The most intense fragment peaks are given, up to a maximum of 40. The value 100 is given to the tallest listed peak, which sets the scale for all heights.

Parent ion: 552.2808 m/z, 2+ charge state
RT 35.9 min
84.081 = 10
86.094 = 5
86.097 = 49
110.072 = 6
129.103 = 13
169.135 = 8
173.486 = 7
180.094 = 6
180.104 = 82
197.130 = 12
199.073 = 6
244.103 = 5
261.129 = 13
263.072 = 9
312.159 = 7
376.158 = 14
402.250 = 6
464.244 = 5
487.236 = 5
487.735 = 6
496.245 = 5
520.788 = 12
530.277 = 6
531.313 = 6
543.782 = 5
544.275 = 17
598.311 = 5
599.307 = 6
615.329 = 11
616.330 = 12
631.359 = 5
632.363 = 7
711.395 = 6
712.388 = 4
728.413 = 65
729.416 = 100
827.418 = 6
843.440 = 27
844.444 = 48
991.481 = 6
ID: LM[+15.9949]DPTQRNL
Probability correct: 0.99
Formula: C45H78N14O16S
Theoretical neutral mass: 1102.5441 Da
Precursor mass error: +2.7 ppm
Explained intensity: 31%
Cleavages seen: 4 of 8
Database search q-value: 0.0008
Protein: Zinc finger protein 624 (ZNF624, Q9P2J8)
Position in protein: 70-78
Protein's organism: Homo sapiens
Observed mass: 1102.547 Da
Order not shown by the fragments: L1-M2, T5-Q6, R7-L9
Ions assigned: 86.10 imm(L/I), 197.13 b2-CH4SO, 261.13 b2, 312.16 b3-CH4SO, 376.16 b3, 402.25 y3, 631.36 y5, 728.41 y6, 843.44 y7

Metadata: Species: Homo sapiens. Recorded for this sample: run type: fraction series; strain: SK-N-MC expressing HLA-A*02:01; material: cells; health: Ewing sarcoma; treatment: interferon gamma; dose: 100 IU/mL; time: 24 h; extract: HLA class I peptides (bb7.2 immunoprecipitation); fraction: 4. Digestion: none; peptides measured without protease treatment. The spectra come from Orbitrap Fusion, and fragmentation was by HCD.